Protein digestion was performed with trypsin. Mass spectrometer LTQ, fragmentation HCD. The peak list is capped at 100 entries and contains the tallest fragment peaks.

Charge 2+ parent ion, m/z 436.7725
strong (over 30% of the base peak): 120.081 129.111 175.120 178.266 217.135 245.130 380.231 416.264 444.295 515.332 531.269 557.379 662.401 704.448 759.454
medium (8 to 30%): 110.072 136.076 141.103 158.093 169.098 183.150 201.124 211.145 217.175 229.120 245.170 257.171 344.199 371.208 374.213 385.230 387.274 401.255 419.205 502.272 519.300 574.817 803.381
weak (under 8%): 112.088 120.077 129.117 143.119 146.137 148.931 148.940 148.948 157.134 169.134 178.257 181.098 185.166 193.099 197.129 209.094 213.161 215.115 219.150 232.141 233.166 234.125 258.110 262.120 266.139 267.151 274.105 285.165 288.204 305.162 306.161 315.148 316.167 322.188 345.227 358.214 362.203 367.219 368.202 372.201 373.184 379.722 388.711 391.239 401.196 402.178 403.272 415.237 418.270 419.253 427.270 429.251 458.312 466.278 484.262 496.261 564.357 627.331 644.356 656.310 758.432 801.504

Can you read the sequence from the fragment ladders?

Neutral precursor mass: 871.530 Da, from m/z 436.7725 at charge 2+.

y-ion ladder, read starting at the C-terminus, from H2O plus a proton (19.018):
y1 175.120: +156.102 = R
y3 387.274: +212.154 = perhaps L/I + V (order unknown)
y4 444.295: +57.021 = G
y5 557.379: +113.084 = L/I
y6 704.448: +147.069 = F
y7 801.504: +97.056 = P
Mass difference, last y ion to MH+: 71.03 = A

Start at 1.007 (a proton) and follow the b series from the N-terminus:
b2 169.098: +168.091 = perhaps A + P (order unknown)
b3 316.167: +147.069 = F
b4 429.251: +113.084 = L/I

Together the steps give APFLG{212.154}R, with each open stretch written as its mass. L stands for leucine or isoleucine, which have the same mass.

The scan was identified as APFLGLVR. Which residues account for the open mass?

The gap of 212.154 is LV, calculated 212.152.
Whole peptide: calculated 871.528 Da, measured 871.530.

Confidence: 0.99
Assignments: y6 = 704.448, y1 = 175.120, y5 = 557.379, immonium F = 120.081, y4 = 444.295, a2 = 141.103, y7++ = 401.255, b2 = 169.098, y1-NH3 = 158.093, y3 = 387.274, b3 = 316.167, y7 = 801.504, internal PFL = 358.214, immonium R-NH3 = 112.088, internal PFLG = 415.237, y4-NH3 = 427.270, b4 = 429.251